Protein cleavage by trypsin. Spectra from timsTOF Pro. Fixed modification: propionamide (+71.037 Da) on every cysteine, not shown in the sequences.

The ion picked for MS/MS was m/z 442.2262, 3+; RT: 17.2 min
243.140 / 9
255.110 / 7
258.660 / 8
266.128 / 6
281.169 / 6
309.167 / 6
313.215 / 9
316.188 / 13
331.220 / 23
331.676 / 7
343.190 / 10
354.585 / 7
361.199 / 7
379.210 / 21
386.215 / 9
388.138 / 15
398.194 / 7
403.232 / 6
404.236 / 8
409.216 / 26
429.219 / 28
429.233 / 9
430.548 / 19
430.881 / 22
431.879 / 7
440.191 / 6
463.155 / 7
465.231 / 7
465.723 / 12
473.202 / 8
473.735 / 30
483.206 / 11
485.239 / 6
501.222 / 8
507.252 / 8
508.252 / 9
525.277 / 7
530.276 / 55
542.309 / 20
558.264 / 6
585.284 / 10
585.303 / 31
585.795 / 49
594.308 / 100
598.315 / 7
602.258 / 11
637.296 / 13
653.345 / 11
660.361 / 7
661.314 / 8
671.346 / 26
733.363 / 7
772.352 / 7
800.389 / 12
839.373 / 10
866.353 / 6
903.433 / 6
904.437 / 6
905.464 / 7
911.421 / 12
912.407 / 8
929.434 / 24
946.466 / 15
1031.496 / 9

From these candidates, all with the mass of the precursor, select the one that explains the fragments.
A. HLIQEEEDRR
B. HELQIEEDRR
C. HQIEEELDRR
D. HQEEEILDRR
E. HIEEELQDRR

C
Matches (b and y ions) = 2 for A, 4 for B, 10 for C, 4 for D and 2 for E.

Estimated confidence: very strong
Annotated peaks: 331.22 = y2 +RR; 409.22 = y6^2+; 946.47 = y7 +E; 473.74 = y7^2+; 530.28 = y8^2+ +I; 594.31 = y9^2+ +Q; 266.13 = b2 +HQ; 379.21 = b3 +I; 508.25 = b4 +E; 637.30 = b5 +E; 429.22 = y3-NH3; 542.31 = y4-NH3; 671.35 = y5-NH3; 800.39 = y6-NH3; 929.43 = y7-NH3; 585.30 = y9-H2O^2+; 585.80 = y9-NH3^2+; 361.20 = b3-H2O; 388.14 = int(EEE); 501.22 = int(IEEE)